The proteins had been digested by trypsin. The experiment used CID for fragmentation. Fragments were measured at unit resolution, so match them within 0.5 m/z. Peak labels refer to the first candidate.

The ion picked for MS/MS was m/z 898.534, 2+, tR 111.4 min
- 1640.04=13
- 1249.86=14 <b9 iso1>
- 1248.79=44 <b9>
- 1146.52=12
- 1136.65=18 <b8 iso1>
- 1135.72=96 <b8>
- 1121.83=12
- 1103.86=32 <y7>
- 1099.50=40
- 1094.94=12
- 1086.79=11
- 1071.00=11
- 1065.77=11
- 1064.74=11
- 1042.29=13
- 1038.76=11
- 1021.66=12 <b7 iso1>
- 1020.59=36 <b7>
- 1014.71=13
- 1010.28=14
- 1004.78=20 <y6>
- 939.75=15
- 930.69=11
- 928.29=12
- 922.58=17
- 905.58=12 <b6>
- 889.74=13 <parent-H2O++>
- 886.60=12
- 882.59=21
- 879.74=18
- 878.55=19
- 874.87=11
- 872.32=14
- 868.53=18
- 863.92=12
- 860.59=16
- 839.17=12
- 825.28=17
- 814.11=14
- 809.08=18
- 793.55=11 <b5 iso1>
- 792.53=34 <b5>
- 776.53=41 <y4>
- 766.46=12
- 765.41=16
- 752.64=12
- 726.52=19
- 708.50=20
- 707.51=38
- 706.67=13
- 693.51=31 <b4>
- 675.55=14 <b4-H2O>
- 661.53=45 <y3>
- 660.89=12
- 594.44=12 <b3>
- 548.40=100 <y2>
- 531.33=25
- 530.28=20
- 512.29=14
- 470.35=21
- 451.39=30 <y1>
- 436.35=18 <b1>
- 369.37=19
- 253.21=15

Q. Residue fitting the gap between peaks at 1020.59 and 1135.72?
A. Observed difference: 115.13. Matching residue: aspartate (D). Residue mass: 115.03.

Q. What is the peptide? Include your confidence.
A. (tmtpro)-MASVVIDDLPK(tmtpro)
Assignment confidence: 99%
Runners-up: none found

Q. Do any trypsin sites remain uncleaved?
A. None were missed.

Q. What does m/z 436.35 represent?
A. m/z 436.35 = b1; the first residue (M), charge 1+.

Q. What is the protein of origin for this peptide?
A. DNA excision repair protein ERCC-6-like (ERCC6L, Q2NKX8), residues 772 to 782.

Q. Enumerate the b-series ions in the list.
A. b1, b3, b4, b5, b6, b7, b8 and b9.